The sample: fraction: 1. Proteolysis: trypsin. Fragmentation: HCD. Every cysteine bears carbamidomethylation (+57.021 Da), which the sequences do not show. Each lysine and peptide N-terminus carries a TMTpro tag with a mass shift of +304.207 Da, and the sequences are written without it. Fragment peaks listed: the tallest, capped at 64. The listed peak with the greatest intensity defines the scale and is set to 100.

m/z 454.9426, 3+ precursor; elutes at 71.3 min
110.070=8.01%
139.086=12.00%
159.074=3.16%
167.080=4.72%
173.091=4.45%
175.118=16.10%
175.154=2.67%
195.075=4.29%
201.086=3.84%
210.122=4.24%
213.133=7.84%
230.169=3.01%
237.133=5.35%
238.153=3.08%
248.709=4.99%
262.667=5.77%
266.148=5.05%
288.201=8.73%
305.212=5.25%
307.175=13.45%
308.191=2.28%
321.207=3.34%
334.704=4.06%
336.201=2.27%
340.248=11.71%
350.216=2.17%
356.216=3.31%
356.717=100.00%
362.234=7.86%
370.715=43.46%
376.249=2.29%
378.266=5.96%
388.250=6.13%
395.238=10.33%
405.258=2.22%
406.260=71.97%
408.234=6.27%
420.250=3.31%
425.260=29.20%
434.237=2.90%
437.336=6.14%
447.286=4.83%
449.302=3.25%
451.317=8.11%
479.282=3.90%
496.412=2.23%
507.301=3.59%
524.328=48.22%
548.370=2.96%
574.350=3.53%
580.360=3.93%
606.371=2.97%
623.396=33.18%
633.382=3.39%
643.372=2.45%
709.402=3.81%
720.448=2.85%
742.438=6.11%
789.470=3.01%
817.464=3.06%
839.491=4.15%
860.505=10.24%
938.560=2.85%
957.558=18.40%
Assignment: TPAS[Dehydrated]PVVHIR (0.90)
Modifications: dehydration on S4; Chemical formula: C56[13C]7H104N16[15N]2O15; Intensity explained: 55%; Cleavages seen: 9 of 9; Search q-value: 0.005; Residues whose order the peaks leave open: none
Matched peaks: y1 175.118, y2 288.201, y3 425.260, y3++ 213.133, y4 524.328, y4++ 262.667, y5 623.396, y6 720.448, y7 789.470, y7++ 395.238, y8 860.505, y9 957.558, y9++ 479.282, b1 406.260, b3 574.350, b4 643.372, b6 839.491, b7 938.560, y3-NH3 408.234, y4-NH3 507.301, y5-NH3 606.371, a1 378.266, S[Dehydrated]P-CO internal 139.086, S[Dehydrated]P internal 167.080, VH internal 237.133, S[Dehydrated]PV internal 266.148, VVH internal 336.201, VHI internal 350.216, PAS[Dehydrated]PV internal 434.237, immonium H 110.070, tag ion 305.212